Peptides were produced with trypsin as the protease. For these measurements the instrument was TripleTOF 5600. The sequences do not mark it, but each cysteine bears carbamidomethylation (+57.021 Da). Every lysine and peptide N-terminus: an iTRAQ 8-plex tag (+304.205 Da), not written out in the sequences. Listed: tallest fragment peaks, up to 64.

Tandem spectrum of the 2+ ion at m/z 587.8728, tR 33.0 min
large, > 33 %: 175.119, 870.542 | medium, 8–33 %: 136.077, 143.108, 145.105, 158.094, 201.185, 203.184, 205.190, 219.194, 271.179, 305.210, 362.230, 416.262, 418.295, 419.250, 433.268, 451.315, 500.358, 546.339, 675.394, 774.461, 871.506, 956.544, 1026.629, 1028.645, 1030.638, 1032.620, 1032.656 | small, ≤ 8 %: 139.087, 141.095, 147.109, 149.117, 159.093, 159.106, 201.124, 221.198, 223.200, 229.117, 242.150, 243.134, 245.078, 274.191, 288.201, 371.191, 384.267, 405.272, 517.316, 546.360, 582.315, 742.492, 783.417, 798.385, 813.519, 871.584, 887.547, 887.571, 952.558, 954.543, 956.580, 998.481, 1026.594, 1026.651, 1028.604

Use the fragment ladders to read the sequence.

Converting the precursor at m/z 587.8728 (2+) to neutral mass gives 1173.731 Da.

y series, C-terminal residue first, counted from water plus a proton (19.018):
y1 175.119: +156.101 = R
y2 288.201: +113.082 = L/I
y4 500.358: +212.157 = a gap (could be L/I + V, in either order)
y6 742.492: +242.134 = a gap (could be E + L/I, in either order)
y7 813.519: +71.027 = A
How far from the last y ion to MH+? 361.22 = G with the terminal +304.21

b series, reading in from the N-terminus, initial value a proton (1.007):
b1 362.230: +361.223 = G with the terminal +304.21
b2 433.268: +71.038 = A
b3 546.360: +113.092 = L/I
b4 675.394: +129.034 = E
b5 774.461: +99.067 = V
b6 887.547: +113.086 = L/I
What is left from the last b ion to MH+ less water: 269.18 = a gap (could be L/I + R, in either order)

GAIEVLIR, calculated mass 1173.739 Da, is the peptide that was matched. Caveat: nothing in these steps tells L from I.

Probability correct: 99%
Fragment ions: y1 175.119, b4 675.394, b2 433.268, b1 362.230, y4 500.358, b5 774.461, cleaved tag 305.210, y2-NH3 271.179, y1-NH3 158.094, b6 887.547, b3 546.360, y7 813.519, y2 288.201, a2 405.272, y6 742.492, y3-NH3 384.267